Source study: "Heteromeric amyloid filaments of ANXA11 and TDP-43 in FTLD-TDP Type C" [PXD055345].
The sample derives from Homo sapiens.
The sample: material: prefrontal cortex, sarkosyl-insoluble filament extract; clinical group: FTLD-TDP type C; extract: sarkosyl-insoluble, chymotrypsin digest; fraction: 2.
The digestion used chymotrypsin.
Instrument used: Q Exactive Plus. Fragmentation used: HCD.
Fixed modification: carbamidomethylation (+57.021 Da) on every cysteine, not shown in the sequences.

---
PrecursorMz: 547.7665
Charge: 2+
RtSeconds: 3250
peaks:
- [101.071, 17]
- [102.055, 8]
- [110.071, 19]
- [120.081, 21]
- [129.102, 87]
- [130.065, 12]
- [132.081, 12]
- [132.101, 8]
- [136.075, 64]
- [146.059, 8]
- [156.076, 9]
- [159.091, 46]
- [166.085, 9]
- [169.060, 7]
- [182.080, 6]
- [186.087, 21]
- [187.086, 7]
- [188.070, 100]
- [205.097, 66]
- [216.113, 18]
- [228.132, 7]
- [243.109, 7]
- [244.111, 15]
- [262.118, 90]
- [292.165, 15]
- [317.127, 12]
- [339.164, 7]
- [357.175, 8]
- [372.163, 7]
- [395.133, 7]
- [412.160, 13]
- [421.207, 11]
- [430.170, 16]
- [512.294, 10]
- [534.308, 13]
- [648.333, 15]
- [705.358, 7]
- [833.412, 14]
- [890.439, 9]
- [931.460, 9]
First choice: YKENLGQGW - confident
Modified residues: none | Elemental formula: C50H71N13O15 | Mass error: -0.7 ppm | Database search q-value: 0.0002 | From protein: Epoxide hydrolase 1 (EPHX1, P07099) | Location: 374-382 | Order taken from the database: N4-L5
Peak annotations:
101.071 → Q immonium
102.055 → E immonium
136.075 → Y immonium
159.091 → W immonium
186.087 → internal GQ
187.086 → y1-H2O
205.097 → y1
228.132 → internal NL
243.109 → internal GQG
262.118 → y2
292.165 → b2
339.164 → internal ENL-H2O
357.175 → internal ENL
372.163 → y3-H2O
421.207 → b3
430.170 → y4-NH3
648.333 → b5
705.358 → b6
833.412 → b7
890.439 → b8
931.460 → y8